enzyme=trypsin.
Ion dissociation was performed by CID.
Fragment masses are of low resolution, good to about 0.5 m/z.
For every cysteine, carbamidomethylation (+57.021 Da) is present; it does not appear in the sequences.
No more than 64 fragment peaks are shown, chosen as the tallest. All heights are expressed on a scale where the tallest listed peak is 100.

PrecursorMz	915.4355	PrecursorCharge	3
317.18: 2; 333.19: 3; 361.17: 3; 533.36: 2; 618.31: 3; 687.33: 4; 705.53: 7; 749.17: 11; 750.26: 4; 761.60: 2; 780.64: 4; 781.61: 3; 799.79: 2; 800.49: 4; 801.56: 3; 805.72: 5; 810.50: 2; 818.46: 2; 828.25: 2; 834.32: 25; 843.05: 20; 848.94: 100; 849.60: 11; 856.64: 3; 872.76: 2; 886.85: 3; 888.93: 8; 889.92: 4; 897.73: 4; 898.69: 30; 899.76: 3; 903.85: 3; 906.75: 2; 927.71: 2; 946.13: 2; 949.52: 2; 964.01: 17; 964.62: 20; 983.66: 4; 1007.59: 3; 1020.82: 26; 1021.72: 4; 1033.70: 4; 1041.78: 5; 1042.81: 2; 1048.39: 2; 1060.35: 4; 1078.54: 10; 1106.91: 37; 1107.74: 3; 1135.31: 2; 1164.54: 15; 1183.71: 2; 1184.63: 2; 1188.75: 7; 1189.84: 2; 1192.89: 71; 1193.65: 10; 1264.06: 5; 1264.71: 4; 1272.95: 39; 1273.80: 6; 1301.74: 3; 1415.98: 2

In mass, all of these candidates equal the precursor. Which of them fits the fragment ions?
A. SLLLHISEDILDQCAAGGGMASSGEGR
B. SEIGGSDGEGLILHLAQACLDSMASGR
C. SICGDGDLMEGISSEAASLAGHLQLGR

SICGDGDLMEGISSEAASLAGHLQLGR, choice C.

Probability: 99%
What each peak is: 333.19 is a3 | 361.17 is b3 | 533.36 is b5 | 687.33 is b7-H2O | 749.17 is y15^2 | 780.64 is y7 | 781.61 is y7 iso1 | 800.49 is b8-H2O | 805.72 is y16^2 | 818.46 is b8 | 834.32 is y17^2 | 843.05 is y25-H2O^3 | 848.94 is y25^3 | 898.69 is y18^2 | 949.52 is b9 | 964.01 is y19^2 | 964.62 is y9 | 1020.82 is y20^2 | 1033.70 is y10-H2O | 1078.54 is b10 | 1106.91 is y22^2 | 1164.54 is y23^2 | 1192.89 is y24^2 | 1272.95 is y25^2